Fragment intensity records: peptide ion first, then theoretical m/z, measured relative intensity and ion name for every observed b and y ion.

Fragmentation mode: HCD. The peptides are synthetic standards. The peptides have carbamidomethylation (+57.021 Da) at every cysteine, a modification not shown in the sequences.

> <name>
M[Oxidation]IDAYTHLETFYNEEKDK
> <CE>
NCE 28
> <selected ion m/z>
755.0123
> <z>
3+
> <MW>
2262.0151
m/e | I(rel) | ion
:--- | :--- | :---
147.113 | 40 | y(1)
261.127 | 140 | b(2)
262.140 | 50 | y(2)
376.154 | 111 | b(3)
390.235 | 42 | y(3)
424.684 | 36 | b(7)^2+
447.191 | 18 | b(4)
463.217 | 18 | y(7)^2+
519.277 | 41 | y(4)
536.751 | 13 | y(8)^2+
545.747 | 36 | b(9)^2+
587.275 | 53 | y(9)^2+
596.271 | 16 | b(10)^2+
648.320 | 49 | y(5)
708.338 | 16 | y(11)^2+
711.302 | 10 | b(6)
762.363 | 90 | y(6)
776.868 | 92 | y(12)^2+
827.391 | 128 | y(13)^2+
908.923 | 152 | y(14)^2+
925.426 | 111 | y(7)
944.442 | 271 | y(15)^2+
1001.955 | 999 | y(16)^2+
1058.497 | 100 | y(17)^2+
1072.495 | 68 | y(8)
1090.487 | 15 | b(9)
1173.542 | 100 | y(9)
1191.535 | 11 | b(10)
1302.585 | 72 | y(10)
1415.669 | 56 | y(11)

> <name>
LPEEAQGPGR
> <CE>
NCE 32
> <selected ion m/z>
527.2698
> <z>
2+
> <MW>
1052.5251
m/e | I(rel) | ion
:--- | :--- | :---
175.119 | 19 | y(1)
211.144 | 54 | b(2)
232.140 | 4 | y(2)
257.640 | 4 | y(5)^2+
293.159 | 3 | y(6)^2+
329.193 | 26 | y(3)
340.187 | 26 | b(3)
386.215 | 110 | y(4)
422.201 | 9 | y(8)^2+
469.229 | 28 | b(4)
470.728 | 999 | y(9)^2+
514.273 | 71 | y(5)
540.266 | 16 | b(5)
585.310 | 100 | y(6)
668.325 | 14 | b(6)
714.353 | 132 | y(7)
725.346 | 8 | b(7)
843.396 | 180 | y(8)
940.448 | 79 | y(9)

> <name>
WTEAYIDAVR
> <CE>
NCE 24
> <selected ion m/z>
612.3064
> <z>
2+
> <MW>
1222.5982
m/e | I(rel) | ion
:--- | :--- | :---
175.119 | 75 | y(1)
274.187 | 38 | y(2)
287.171 | 4 | y(5)^2+
288.134 | 427 | b(2)
345.224 | 131 | y(3)
368.703 | 17 | y(6)^2+
404.222 | 7 | y(7)^2+
417.177 | 94 | b(3)
460.251 | 339 | y(4)
468.743 | 10 | y(8)^2+
488.214 | 107 | b(4)
519.267 | 23 | y(9)^2+
573.336 | 481 | y(5)
651.277 | 42 | b(5)
736.399 | 512 | y(6)
764.361 | 16 | b(6)
807.436 | 508 | y(7)
879.388 | 9 | b(7)
936.479 | 999 | y(8)
950.425 | 4 | b(8)
1037.526 | 374 | y(9)
1049.494 | 3 | b(9)

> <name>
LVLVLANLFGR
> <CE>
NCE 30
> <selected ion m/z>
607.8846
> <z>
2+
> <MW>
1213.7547
m/e | I(rel) | ion
:--- | :--- | :---
175.119 | 46 | y(1)
213.160 | 815 | b(2)
232.140 | 68 | y(2)
326.244 | 498 | b(3)
379.209 | 95 | y(3)
395.732 | 42 | y(7)^2+
425.312 | 125 | b(4)
492.293 | 57 | y(4)
538.396 | 19 | b(5)
606.336 | 215 | y(5)
677.373 | 575 | y(6)
790.457 | 999 | y(7)
889.525 | 502 | y(8)
1002.609 | 685 | y(9)
1101.678 | 23 | y(10)

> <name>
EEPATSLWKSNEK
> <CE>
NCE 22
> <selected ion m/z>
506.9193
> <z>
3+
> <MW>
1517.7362
m/e | I(rel) | ion
:--- | :--- | :---
147.113 | 5 | y(1)
259.092 | 91 | b(2)
303.166 | 2 | y(5)^2+
396.206 | 9 | y(6)^2+
452.748 | 4 | y(7)^2+
477.230 | 10 | y(4)
496.264 | 76 | y(8)^2+
546.788 | 99 | y(9)^2+
582.306 | 92 | y(10)^2+
605.325 | 5 | y(5)
630.833 | 999 | y(11)^2+
791.405 | 9 | y(6)

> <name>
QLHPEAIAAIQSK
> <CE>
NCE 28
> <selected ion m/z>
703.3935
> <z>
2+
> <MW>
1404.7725
m/e | I(rel) | ion
:--- | :--- | :---
147.113 | 50 | y(1)
234.145 | 183 | y(2)
242.150 | 44 | b(2)
379.209 | 648 | b(3)
430.735 | 23 | b(8)^2+
466.253 | 29 | b(9)^2+
475.287 | 73 | y(4)
514.293 | 120 | y(10)^2+
522.795 | 13 | b(10)^2+
546.325 | 64 | y(5)
582.822 | 655 | y(11)^2+
605.304 | 9 | b(5)
617.362 | 89 | y(6)
630.341 | 7 | b(12)^2+
639.364 | 25 | y(12)^2+
676.341 | 19 | b(6)
730.446 | 47 | y(7)
789.425 | 32 | b(7)
801.483 | 60 | y(8)
860.462 | 43 | b(8)
930.525 | 53 | y(9)
931.500 | 139 | b(9)
1027.578 | 999 | y(10)
1044.584 | 79 | b(10)
1164.637 | 100 | y(11)
1172.642 | 42 | b(11)
1259.674 | 13 | b(12)
1277.721 | 5 | y(12)

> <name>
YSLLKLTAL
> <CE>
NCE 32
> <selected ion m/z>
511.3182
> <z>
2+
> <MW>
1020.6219
m/e | I(rel) | ion
:--- | :--- | :---
132.102 | 999 | y(1)
203.139 | 514 | y(2)
251.103 | 991 | b(2)
304.187 | 76 | y(3)
364.187 | 228 | b(3)
386.271 | 74 | y(7)^2+
417.271 | 124 | y(4)
477.271 | 172 | b(4)
545.366 | 998 | y(5)
605.366 | 71 | b(5)
658.450 | 975 | y(6)
718.450 | 227 | b(6)
771.534 | 701 | y(7)
819.497 | 247 | b(7)
858.566 | 662 | y(8)
890.535 | 242 | b(8)

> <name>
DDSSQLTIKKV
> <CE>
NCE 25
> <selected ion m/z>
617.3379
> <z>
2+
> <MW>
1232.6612
m/e | I(rel) | ion
:--- | :--- | :---
118.086 | 55 | y(1)
231.061 | 298 | b(2)
246.181 | 539 | y(2)
318.093 | 163 | b(3)
374.276 | 360 | y(3)
405.125 | 43 | b(4)
415.279 | 28 | y(7)^2+
458.795 | 144 | y(8)^2+
487.360 | 143 | y(4)
502.311 | 999 | y(9)^2+
533.184 | 117 | b(5)
558.798 | 164 | b(10)^2+
559.824 | 598 | y(10)^2+
588.408 | 356 | y(5)
646.268 | 137 | b(6)
701.492 | 228 | y(6)
747.316 | 107 | b(7)
829.551 | 112 | y(7)
860.400 | 61 | b(8)
916.583 | 115 | y(8)
988.495 | 27 | b(9)
1003.615 | 98 | y(9)
1116.589 | 19 | b(10)

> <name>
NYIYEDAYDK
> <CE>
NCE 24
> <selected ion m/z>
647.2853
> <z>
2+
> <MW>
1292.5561
m/e | I(rel) | ion
:--- | :--- | :---
147.113 | 12 | y(1)
262.140 | 30 | y(2)
278.114 | 477 | b(2)
391.198 | 380 | b(3)
425.203 | 32 | y(3)
452.190 | 12 | y(7)^2+
496.240 | 40 | y(4)
508.732 | 26 | y(8)^2+
554.261 | 20 | b(4)
590.264 | 30 | y(9)^2+
611.267 | 66 | y(5)
740.310 | 162 | y(6)
798.330 | 3 | b(6)
903.373 | 999 | y(7)
1016.457 | 800 | y(8)
1179.520 | 19 | y(9)